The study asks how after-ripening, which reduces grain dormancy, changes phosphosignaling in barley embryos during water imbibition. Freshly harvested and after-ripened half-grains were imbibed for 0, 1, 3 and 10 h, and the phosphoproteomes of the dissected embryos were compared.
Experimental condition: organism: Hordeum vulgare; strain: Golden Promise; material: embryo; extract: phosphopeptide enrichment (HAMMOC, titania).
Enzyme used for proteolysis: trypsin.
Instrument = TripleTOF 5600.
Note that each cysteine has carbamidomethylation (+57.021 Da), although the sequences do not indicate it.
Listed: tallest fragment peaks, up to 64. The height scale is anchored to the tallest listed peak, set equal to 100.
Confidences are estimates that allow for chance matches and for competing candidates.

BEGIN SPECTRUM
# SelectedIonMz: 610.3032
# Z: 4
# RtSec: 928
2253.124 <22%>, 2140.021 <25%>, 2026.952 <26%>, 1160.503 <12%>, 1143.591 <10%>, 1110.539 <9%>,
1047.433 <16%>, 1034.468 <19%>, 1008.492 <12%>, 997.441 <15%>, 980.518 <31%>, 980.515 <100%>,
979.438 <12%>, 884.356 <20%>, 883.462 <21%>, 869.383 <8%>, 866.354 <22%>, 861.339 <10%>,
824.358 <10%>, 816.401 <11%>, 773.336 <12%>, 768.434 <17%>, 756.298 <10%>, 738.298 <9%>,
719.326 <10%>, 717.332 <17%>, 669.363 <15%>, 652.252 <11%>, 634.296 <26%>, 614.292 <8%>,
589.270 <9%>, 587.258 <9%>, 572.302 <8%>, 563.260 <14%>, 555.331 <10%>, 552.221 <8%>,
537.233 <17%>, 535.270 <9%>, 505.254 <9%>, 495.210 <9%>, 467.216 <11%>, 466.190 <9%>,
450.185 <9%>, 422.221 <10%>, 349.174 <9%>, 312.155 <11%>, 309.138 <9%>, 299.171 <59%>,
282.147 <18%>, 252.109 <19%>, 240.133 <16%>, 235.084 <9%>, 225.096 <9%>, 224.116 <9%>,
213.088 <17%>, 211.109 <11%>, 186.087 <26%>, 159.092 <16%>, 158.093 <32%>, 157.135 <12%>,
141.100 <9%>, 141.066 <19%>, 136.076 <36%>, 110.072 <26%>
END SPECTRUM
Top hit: NAIIWGNHSSSQYPDVNHATVK (high)
Theoretical neutral mass: 2437.1775 Da | Mass error: +2.5 ppm | Intensity explained: 56% | Measured neutral mass: 2437.184 Da
Fragment matches:
ion	m/z
y9	980.515
b3	299.171
Y immonium	136.076
a2	158.093
int. PDVNHA	634.296
y18	2026.952
H immonium	110.072
b2	186.087
y19	2140.021
y20	2253.124
y8	883.462
int. NH	252.109
b3-NH3	282.147
int. PD	213.088
y7	768.434
W immonium	159.092
y6	669.363
int. PDVNH	563.260
int. PDV	312.155
y10	1143.591
y5	555.331
int. NH-CO	224.116
int. WGNH	495.210
int. SSQY	466.190
y10++	572.302
y17+++	614.292